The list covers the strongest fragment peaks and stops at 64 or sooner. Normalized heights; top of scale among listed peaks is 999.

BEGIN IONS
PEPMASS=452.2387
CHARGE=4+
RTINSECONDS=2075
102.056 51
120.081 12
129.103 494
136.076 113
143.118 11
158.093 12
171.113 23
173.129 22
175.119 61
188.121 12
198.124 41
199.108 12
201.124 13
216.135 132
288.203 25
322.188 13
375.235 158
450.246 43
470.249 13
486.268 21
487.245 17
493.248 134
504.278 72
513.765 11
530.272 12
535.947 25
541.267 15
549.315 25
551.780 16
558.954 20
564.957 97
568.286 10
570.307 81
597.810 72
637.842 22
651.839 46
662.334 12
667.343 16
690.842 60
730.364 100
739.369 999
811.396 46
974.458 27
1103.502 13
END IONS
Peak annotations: 102.056 -> immonium E, 136.076 -> immonium Y, 158.093 -> y1-NH3, 173.129 -> a2, 175.119 -> y1, 188.121 -> y3++, 198.124 -> internal-SK-H2O, 201.124 -> b2, 216.135 -> internal-SK, 288.203 -> y2, 375.235 -> y3, 486.268 -> y4-H2O, 493.248 -> y12+++, 504.278 -> y4, 535.947 -> y13+++, 541.267 -> y8++, 564.957 -> y14+++, 570.307 -> b10++, 597.810 -> y9++, 651.839 -> b11++, 662.334 -> y10++, 667.343 -> y5, 690.842 -> y11++, 730.364 -> y12-H2O++, 739.369 -> y12++
Assignment: LSKPGELREEYESLR
Est. probability: 90%
Mods: none
Elemental formula: C78H128N22O27
Matched intensity: 74%
Protein: E3 ubiquitin-protein ligase RNF169 (RNF169, Q8NCN4)
Position in protein: 177-191
Order not fixed by the main ion series: R8-E10

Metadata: The sample comes from Homo sapiens. Recorded for this sample: strain: U2OS; material: cells; method: Q Exactive HF; fraction: F3. For digestion, trypsin was used. The data were collected using HCD fragmentation.